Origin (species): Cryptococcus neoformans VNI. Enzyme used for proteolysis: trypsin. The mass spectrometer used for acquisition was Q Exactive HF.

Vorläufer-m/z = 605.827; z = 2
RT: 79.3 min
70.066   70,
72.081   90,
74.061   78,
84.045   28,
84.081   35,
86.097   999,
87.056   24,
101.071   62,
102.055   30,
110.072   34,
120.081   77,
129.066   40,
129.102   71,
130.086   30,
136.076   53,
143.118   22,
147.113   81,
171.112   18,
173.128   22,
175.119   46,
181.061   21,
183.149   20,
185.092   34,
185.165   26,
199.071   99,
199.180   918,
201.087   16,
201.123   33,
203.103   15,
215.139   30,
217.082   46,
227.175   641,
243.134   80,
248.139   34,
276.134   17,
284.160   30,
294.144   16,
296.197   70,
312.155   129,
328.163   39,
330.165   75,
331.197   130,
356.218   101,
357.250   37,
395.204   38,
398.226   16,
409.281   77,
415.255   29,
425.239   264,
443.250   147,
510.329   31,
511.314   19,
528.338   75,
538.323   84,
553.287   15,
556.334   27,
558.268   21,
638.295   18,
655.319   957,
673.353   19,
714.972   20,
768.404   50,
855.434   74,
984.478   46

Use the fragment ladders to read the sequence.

Taking the precursor at m/z 605.827 with its charge of 2+, we get a neutral mass of 1209.639 Da.

y-ion ladder, read starting at the C-terminus, from H2O plus a proton (19.018):
y1 175.119: +156.101 = R
y3 395.204: +220.085 = possibly G + Y
y4 558.268: +163.064 = Y
y5 655.319: +97.051 = P
y6 768.404: +113.085 = L/I
y7 855.434: +87.030 = S
y8 984.478: +129.044 = E
Taking the last y ion from MH+ leaves 226.17 = a mass that would fit L/I + L/I

b series, reading in from the N-terminus, initial value a proton (1.007):
b2 227.175: +226.168 = a mass that would fit L/I + L/I
b3 356.218: +129.043 = E
b4 443.250: +87.032 = S
b5 556.334: +113.084 = L/I

These singly charged ions give only part of the sequence: (226.168 Da)ESLPY(220.085 Da)R. I and L are not distinguished.

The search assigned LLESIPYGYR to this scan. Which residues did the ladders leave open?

LL weighs 226.168, for the gap of 226.168.
GY weighs 220.085, for the gap of 220.085.
The whole peptide comes to 1209.639 Da, against 1209.639 measured.

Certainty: 0.99
Marked peaks: 70.066 -> immonium P | 84.045 -> immonium E-H2O | 86.097 -> immonium L/I | 102.055 -> immonium E | 136.076 -> immonium Y | 173.128 -> int(SI-CO) | 175.119 -> y1 | 199.071 -> int(ES-H2O) | 199.180 -> a2 | 201.123 -> int(SI) | 215.139 -> int(LE-CO) | 217.082 -> int(ES) | 227.175 -> b2 | 243.134 -> int(LE) | 312.155 -> int(LES-H2O) | 328.163 -> y5(2+) | 330.165 -> int(LES) | 356.218 -> b3 | 395.204 -> y3 | 415.255 -> a4 | 425.239 -> b4-H2O | 443.250 -> b4 | 528.338 -> a5 | 538.323 -> b5-H2O | 556.334 -> b5 | 558.268 -> y4 | 638.295 -> y5-NH3 | 655.319 -> y5 | 768.404 -> y6 | 855.434 -> y7 | 984.478 -> y8